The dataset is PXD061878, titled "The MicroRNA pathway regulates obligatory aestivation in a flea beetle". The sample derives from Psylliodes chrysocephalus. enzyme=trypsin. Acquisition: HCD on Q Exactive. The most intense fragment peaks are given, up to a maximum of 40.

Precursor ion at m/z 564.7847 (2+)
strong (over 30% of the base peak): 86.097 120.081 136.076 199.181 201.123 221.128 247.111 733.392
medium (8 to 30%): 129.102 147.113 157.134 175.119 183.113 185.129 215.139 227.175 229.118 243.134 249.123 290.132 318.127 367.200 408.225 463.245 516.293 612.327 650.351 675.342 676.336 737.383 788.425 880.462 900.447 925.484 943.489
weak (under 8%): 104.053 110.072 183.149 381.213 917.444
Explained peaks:
| m/z | ion |
|---|---|
| 147.11 | y1 |
| 408.23 | y3 |
| 650.35 | y5 |
| 737.38 | y6 |
| 900.45 | y7 |
| 229.12 | b2 |
| 129.10 | y1-H2O |
| 201.12 | a2 |
| 215.14 | int(LE-CO) |
| 243.13 | int(LE) |
| 86.10 | immonium L/I |
| 120.08 | immonium F |
| 136.08 | immonium Y |
Suggested sequence: DLYSLENFK
Chance of being right: 99%
Molecular formula: C52H77N11O17; Calculated monoisotopic mass: 1127.5499 Da; Precursor mass error: +4.4 ppm; Matched intensity: 48%; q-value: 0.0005; From protein: Glucosidase II subunit alpha (PSYICH_LOCUS15423, A0A9P0GMK9); Taxon: Psylliodes chrysocephalus; Observed mass: 1127.555 Da; Order not fixed by the main ion series: D1-L2, L5-E6, N7-F8